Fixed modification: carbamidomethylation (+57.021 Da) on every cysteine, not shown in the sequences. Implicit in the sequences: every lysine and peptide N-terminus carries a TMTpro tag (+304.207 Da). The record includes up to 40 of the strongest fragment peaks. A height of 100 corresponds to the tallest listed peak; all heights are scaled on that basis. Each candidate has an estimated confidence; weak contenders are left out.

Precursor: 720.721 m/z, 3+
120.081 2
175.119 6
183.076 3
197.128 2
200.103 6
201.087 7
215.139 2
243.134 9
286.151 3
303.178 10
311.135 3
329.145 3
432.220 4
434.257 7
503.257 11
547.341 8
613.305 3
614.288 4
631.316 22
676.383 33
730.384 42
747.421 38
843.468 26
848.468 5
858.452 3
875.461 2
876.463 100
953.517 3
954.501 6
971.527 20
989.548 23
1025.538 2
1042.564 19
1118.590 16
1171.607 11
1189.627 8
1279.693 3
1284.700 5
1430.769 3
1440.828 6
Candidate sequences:
1. ELEAELEAQLVQAEQR (high)
Mods: only the fixed ones
Formula: C86[13C]7H155N23[15N]2O33
Matched intensity: 97%
Backbone bonds with an ion: 15 of 15
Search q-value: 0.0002
Source protein: Nuclear distribution protein nudE-like 1 (Ndel1, Q78PB6)
Position in protein: 46-61
Taxon: Rattus norvegicus
Residues whose order the peaks leave open: none
Fragment assignments: 876.463 [b5] | 730.384 [y6] | 747.421 [b4] | 676.383 [b3] | 843.468 [y7] | 989.548 [b6] | 631.316 [y5] | 971.527 [y8] | 1042.564 [y9] | 1118.590 [b7] | 503.257 [y4] | 1171.607 [y10] | 303.178 [y2] | 243.134 [internal LE] | 547.341 [b2] | 1189.627 [b8] | 201.087 [internal EA] | 434.257 [b1] | 175.119 [y1] | 200.103 [internal AQ] | 954.501 [y8-NH3] | 848.468 [a5] | 1284.700 [y11] | 614.288 [y5-NH3] | 432.220 [y3] | 613.305 [y5-H2O] | 183.076 [internal EA-H2O] | 858.452 [b5-H2O] | 329.145 [internal EAQ] | 1430.769 [b10] | 286.151 [y2-NH3] | 953.517 [y8-H2O] | 311.135 [internal EAQ-H2O] | 215.139 [internal LE-CO] | 1025.538 [y9-NH3]

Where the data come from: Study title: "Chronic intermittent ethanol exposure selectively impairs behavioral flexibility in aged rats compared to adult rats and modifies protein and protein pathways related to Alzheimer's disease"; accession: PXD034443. This one is from Rattus norvegicus. Experimental condition: material: hippocampus; time: young adult (8 weeks old at start); tmt mix: ethanol gavage and water gavage rats; fraction: 9. The peptides result from digestion with trypsin. The data come from Q Exactive HF.